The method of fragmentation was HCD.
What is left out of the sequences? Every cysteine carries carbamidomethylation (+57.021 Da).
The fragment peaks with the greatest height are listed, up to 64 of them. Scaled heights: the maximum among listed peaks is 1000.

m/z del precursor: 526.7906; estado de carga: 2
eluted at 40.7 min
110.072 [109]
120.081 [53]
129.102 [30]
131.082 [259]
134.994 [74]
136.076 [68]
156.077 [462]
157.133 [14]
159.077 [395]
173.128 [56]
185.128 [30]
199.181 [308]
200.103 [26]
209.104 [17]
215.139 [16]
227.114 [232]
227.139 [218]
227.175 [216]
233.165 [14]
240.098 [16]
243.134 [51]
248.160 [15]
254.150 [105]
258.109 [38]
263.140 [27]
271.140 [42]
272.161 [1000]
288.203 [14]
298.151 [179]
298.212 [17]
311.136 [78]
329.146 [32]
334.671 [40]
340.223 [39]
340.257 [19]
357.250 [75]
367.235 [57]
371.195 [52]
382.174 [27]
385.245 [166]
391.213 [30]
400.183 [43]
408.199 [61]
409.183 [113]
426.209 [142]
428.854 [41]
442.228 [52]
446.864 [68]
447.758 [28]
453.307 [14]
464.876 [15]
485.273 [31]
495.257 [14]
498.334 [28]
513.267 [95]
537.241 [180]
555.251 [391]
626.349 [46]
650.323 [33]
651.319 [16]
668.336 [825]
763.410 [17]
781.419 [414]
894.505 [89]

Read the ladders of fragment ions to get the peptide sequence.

Precursor (2+) at m/z 526.7906: neutral mass 1051.567 Da.

y fragments, read from the C-terminus, starting with one water and one proton (19.018):
y1 156.077: +137.059 = H
y2 227.114: +71.037 = A
y3 298.151: +71.037 = A
y4 426.209: +128.058 = Q
y5 555.251: +129.042 = E
y6 668.336: +113.085 = L/I
y7 781.419: +113.083 = L/I
y8 894.505: +113.086 = L/I
Gap from the last y ion to MH+: 158.07 = a mass that would fit A + S, or G + T

b ladder from the N-terminus, baseline proton = 1.007:
b2 159.077: +158.070 = a mass that would fit A + S, or G + T
b3 272.161: +113.084 = L/I
b4 385.245: +113.084 = L/I
b5 498.334: +113.089 = L/I

So far the sequence reads [158.070]LLLEQAAH, with masses in place of the unread parts. Leu and Ile weigh the same, so both are written L.

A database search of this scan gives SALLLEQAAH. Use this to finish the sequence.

SA accounts for the 158.070 gap (calc. 158.069).
Its calculated mass is 1051.566 Da, and the precursor gives 1051.567.

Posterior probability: 0.99
Assignments: [(156.077, "y1"), (227.114, "y2"), (298.151, "y3"), (426.209, "y4"), (555.251, "y5"), (668.336, "y6"), (334.671, "y6^2"), (781.419, "y7"), (391.213, "y7^2"), (894.505, "y8"), (447.758, "y8^2"), (159.077, "b2"), (272.161, "b3"), (385.245, "b4"), (498.334, "b5"), (209.104, "y2-H2O"), (408.199, "y4-H2O"), (409.183, "y4-NH3"), (537.241, "y5-H2O"), (650.323, "y6-H2O"), (763.410, "y7-H2O"), (254.150, "b3-H2O"), (367.235, "b4-H2O"), (131.082, "a2"), (357.250, "a4"), (157.133, "int. AL-CO"), (185.128, "int. AL"), (199.181, "int. LL-CO"), (200.103, "int. QA"), (215.139, "int. LE-CO"), (227.175, "int. LL"), (240.098, "int. EQ-H2O"), (243.134, "int. LE"), (258.109, "int. EQ"), (271.140, "int. QAA"), (298.212, "int. ALL"), (311.136, "int. EQA-H2O"), (329.146, "int. EQA"), (340.257, "int. LLL"), (371.195, "int. LEQ"), (400.183, "int. EQAA"), (442.228, "int. LEQA"), (110.072, "imm. H")]